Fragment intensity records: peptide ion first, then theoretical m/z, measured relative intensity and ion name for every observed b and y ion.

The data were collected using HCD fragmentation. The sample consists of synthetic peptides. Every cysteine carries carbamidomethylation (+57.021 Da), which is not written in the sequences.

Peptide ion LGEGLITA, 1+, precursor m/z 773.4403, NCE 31
171.113 14 b2
191.103 14 y2
300.155 33 b3
304.187 7 y3
357.177 94 b4
470.261 100 b5
583.345 25 b6
684.393 7 b7

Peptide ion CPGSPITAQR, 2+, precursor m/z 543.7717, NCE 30
175.119 6 y1
258.091 11 b2
303.178 2 y2
315.112 18 b3
343.203 17 y6 2+
374.215 5 y3
386.719 3 y7 2+
402.144 27 b4
463.756 32 y9 2+
475.262 19 y4
588.346 6 y5
612.281 1 b6
685.399 100 y6
772.431 17 y7
829.453 39 y8
926.505 8 y9

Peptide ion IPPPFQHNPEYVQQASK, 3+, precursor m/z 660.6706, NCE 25
211.144 31 b2
234.145 2 y2
305.182 2 y3
308.197 2 b3
433.241 2 y4
466.243 6 b8 2+
525.267 15 y9 2+
561.299 3 y5
579.291 3 b10 2+
582.288 2 y10 2+
650.818 1 y11 2+
660.367 5 y6
660.822 4 b11 2+
823.431 6 y7
836.908 11 y14 2+
838.415 1 b14 2+
885.434 100 y15 2+
931.478 2 b8
933.960 6 y16 2+
1049.526 10 y9
1163.569 1 y10

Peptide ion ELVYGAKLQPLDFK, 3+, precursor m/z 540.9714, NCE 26
147.113 3 y1
243.134 22 b2
294.181 19 y2
310.176 4 y5 2+
342.202 5 b3
409.208 2 y3
494.795 4 y8 2+
522.292 3 y4
530.313 5 y9 2+
550.311 2 b10 2+
558.824 59 y10 2+
619.345 21 y5
640.356 100 y11 2+
689.890 41 y12 2+
746.432 2 y13 2+
747.404 2 y6
860.488 4 y7

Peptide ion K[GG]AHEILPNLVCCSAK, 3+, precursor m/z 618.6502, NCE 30
147.113 13 y1
218.150 3 y2
290.646 4 b4 2+
305.182 8 y3
313.125 3 y5 2+
314.182 3 b2
347.188 9 b5 2+
362.659 6 y6 2+
403.730 16 b6 2+
451.241 6 b3
452.256 13 b7 2+
465.213 14 y4
509.277 25 b8 2+
524.749 56 y9 2+
565.819 14 b9 2+
580.284 17 b4
581.291 6 y10 2+
625.243 89 y5
693.368 45 b5
695.369 2 b11 2+
724.312 68 y6
806.452 100 b6
837.396 32 y7
951.439 26 y8
1017.548 24 b8
1048.491 33 y9
1130.632 5 b9

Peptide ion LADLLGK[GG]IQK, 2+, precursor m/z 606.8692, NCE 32
147.113 22 y1
185.128 24 b2
275.171 7 y2
300.155 84 b3
388.255 13 y3
413.239 28 b4
526.324 11 b5
550.327 5 y9 2+
630.393 13 y4
687.415 100 y5
800.499 58 y6
825.483 7 b7
913.583 11 y7
1028.610 47 y8
1099.647 21 y9

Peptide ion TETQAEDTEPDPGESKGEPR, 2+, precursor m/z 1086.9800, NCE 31
231.098 10 b2
272.172 18 y2
332.145 3 b3
458.236 8 y4
460.204 3 b4
531.241 7 b5
586.331 4 y5
660.284 6 b6
673.363 7 y6
775.310 4 b7
857.382 3 y16 2+
858.366 5 b16 2+
956.480 100 y9
971.935 7 y18 2+
1005.401 6 b9
1071.506 3 y10
1168.559 36 y11
1297.602 6 y12
1398.650 7 y13
1513.677 12 y14
1642.719 4 y15
1713.756 6 y16

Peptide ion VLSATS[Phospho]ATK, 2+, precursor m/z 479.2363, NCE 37
147.113 94 y1
213.160 100 b2
248.160 53 y2
300.192 12 b3
319.198 45 y3
745.313 57 y7

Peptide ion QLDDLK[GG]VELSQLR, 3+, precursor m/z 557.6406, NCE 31
175.119 8 y1
242.150 8 b2
252.150 3 y4 2+
288.203 9 y2
308.692 5 y5 2+
357.177 2 b3
414.217 2 b6 2+
416.262 14 y3
422.748 3 y7 2+
472.204 5 b4
503.294 83 y4
543.817 16 y8 2+
585.288 13 b5
600.359 6 y9 2+
616.378 90 y5
657.872 2 y10 2+
715.386 5 y11 2+
745.420 100 y6
827.426 6 b6
844.489 56 y7
1086.627 3 y8

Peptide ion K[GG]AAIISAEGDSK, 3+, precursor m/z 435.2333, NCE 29
147.113 26 y1
234.145 49 y2
303.640 2 y6 2+
314.182 10 b2
347.156 2 y7 2+
349.172 6 y3
349.713 5 b6 2+
385.219 51 b3
406.193 42 y4
498.303 100 b4
535.236 54 y5
606.273 48 y6
611.388 24 b5
693.305 98 y7
698.420 9 b6
769.457 4 b7
806.389 14 y8